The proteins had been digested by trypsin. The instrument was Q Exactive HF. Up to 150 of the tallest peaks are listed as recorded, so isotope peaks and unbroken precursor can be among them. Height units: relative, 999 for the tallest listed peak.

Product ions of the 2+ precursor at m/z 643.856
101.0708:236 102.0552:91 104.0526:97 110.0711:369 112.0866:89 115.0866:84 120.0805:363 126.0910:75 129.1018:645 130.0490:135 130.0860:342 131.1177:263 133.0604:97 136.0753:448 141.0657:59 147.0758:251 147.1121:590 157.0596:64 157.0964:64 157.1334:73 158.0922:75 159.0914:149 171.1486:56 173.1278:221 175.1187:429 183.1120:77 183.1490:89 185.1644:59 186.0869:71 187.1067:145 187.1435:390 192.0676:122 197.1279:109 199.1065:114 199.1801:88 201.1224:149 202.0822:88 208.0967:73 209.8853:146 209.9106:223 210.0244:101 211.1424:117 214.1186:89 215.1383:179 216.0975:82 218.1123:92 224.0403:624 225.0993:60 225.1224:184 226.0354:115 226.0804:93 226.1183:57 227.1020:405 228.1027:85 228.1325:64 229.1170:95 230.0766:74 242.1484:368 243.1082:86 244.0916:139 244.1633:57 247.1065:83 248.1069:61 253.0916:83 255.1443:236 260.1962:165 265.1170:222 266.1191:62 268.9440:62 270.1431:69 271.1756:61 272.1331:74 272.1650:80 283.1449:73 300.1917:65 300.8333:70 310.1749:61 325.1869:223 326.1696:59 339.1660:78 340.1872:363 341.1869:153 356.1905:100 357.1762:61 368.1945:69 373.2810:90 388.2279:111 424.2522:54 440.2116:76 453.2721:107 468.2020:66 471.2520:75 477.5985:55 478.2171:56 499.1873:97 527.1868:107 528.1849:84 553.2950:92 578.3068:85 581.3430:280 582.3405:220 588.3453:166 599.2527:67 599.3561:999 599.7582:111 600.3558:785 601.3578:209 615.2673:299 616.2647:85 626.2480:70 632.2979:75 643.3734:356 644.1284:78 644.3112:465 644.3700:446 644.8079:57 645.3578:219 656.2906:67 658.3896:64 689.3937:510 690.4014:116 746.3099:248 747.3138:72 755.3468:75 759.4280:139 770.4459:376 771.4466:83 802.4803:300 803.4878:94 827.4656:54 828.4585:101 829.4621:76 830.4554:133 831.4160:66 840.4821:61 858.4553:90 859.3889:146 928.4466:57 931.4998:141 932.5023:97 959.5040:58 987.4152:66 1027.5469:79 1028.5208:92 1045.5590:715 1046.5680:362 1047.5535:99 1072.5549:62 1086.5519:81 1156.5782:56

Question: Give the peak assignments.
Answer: 175.1187 [y1 +R]; 388.2279 [y3 +VN]; 588.3453 [y5 +SL]; 689.3937 [y6 +T]; 802.4803 [y7 +L]; 1045.5590 [y9 +NE]; 242.1484 [b2 +LQ]; 356.1905 [b3 +N]; 158.0922 [y1-17]; 272.1331 [y2-17]; 1027.5469 [y9-18]; 1028.5208 [y9-17]; 1156.5782 [y10-17]; 578.3068 [y10-18^2]; 225.1224 [b2-17]; 339.1660 [b3-17]; 468.2020 [b4-17]; 101.0708 [immonium Q]; 102.0552 [immonium E]; 112.0866 [immonium R-17]; 690.4014 [y6 iso1]; 803.4878 [y7 iso1]; 1046.5680 [y9 iso1]

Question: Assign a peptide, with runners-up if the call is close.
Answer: LQNELTSLVNR
Confidence: 95%
Next best: LQNEITSLVNR, 5%

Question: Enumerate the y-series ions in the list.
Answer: y1, y3, y5, y6, y7 and y9.

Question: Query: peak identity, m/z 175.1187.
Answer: Ion y1 is the peak at m/z 175.1187: the last residue (R), charge 1+.

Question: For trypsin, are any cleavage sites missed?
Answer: Zero.

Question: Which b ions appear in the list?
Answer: b2 and b3.